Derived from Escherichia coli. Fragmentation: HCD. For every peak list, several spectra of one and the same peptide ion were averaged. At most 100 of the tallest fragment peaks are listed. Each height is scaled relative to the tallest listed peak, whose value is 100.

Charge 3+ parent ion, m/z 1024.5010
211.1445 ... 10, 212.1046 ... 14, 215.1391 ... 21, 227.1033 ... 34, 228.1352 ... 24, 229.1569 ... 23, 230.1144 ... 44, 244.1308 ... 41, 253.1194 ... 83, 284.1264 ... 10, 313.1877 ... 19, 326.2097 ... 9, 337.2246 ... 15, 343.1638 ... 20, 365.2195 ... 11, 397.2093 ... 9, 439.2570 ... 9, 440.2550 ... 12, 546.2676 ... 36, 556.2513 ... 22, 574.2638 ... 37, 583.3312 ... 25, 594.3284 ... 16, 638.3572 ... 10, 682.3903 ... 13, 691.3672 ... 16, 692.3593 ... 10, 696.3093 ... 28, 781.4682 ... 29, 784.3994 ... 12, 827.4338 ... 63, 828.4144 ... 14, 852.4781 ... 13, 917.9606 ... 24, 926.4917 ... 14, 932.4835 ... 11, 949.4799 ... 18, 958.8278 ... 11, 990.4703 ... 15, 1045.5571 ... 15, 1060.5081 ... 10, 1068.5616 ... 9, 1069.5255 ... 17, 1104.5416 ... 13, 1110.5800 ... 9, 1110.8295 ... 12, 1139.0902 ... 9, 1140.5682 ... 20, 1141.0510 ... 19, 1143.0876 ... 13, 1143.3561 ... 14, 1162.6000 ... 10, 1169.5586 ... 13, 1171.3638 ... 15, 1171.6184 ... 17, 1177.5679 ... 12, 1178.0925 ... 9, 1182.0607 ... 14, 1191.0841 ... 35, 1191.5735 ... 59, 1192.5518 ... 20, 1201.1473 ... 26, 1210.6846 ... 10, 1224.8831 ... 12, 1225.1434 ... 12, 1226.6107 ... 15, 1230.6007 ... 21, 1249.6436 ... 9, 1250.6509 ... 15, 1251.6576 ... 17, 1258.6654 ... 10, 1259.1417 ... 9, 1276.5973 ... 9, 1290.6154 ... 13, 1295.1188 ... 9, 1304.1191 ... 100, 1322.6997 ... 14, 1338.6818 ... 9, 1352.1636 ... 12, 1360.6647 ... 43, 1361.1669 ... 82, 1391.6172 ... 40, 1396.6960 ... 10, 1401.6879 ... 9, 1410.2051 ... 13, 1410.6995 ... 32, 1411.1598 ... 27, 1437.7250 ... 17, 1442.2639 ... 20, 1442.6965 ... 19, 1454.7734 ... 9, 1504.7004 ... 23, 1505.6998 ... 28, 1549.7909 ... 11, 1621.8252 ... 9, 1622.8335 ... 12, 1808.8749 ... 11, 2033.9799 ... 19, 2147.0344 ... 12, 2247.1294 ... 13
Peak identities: 1304.1191 = b22^2, 253.1194 = y2, 1361.1669 = b23^2+i, 1191.5735 = b20^2+i, 1360.6647 = b23^2, 1391.6172 = b12, 574.2638 = b5, 546.2676 = a5, 1191.0841 = b20^2, 1410.6995 = b24^2+i, 1505.6998 = b13+i, 696.3093 = b12^2, 1504.7004 = b13, 556.2513 = b5-18, 1230.6007 = b21-18^2, 1140.5682 = b19^2, 1141.0510 = b19^2+i, 1437.7250 = y12-17, 594.3284 = y5, 691.3672 = y6, 1045.5571 = y9-18, 1226.6107 = y10, 1182.0607 = b20-18^2, 1410.2051 = b24^2, 784.3994 = b7, 2147.0344 = b18-18, 1352.1636 = b23-17^2, 1549.7909 = y13-18, 1060.5081 = b9, 692.3593 = y6+i, 1401.6879 = b24-17^2, 1276.5973 = b11, 439.2570 = int(PELV), 1295.1188 = b22-18^2, 1249.6436 = y21^2
First choice: FTTSHPIEFTDDIIEVYRDTPELVSF
Confidence: 0.99
Close rivals: nothing close
Intensity explained: 47%; Bond coverage: 13 of 25; Order not fixed by the main ion series: F1-H5, P6-I7, E8-F9, T10-D11, I14-V16, Y17-D19, S25-F26